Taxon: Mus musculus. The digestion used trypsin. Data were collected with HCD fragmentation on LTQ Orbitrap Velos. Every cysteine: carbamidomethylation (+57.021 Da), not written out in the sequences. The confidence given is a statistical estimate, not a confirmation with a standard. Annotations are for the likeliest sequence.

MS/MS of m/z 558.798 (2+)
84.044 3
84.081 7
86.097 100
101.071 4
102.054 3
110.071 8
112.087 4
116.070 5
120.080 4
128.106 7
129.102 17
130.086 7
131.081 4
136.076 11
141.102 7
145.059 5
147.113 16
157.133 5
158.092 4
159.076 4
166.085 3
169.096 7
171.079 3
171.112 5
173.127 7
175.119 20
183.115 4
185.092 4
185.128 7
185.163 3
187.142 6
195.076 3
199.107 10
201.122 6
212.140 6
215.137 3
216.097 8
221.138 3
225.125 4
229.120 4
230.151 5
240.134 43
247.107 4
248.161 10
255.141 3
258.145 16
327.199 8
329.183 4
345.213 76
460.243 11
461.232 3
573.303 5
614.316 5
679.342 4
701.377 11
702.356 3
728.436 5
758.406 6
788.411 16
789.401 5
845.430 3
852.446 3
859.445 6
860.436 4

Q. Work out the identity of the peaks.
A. 147.113 y1 +K | 248.161 y2 +T | 345.213 y3 +P | 460.243 y4 +D | 701.377 y7 +GAL | 788.411 y8 +S | 859.445 y9 +A | 145.059 b2 +GS | 258.145 b3 +L | 329.183 b4 +A | 129.102 y1-H2O | 130.086 y1-NH3 | 327.199 y3-H2O | 240.134 b3-H2O | 230.151 a3 | 131.081 internal AS-CO | 157.133 internal LA-CO | 159.076 internal AS | 171.112 internal PT-CO | 173.127 internal SL-CO | 185.128 internal LA | 199.107 internal PT | 201.122 internal SL | 216.097 internal ASG | 229.120 internal LD | 84.081 immonium K-NH3 | 86.097 immonium L/I

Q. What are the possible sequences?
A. GSLASGALDPTK
Conf.: firm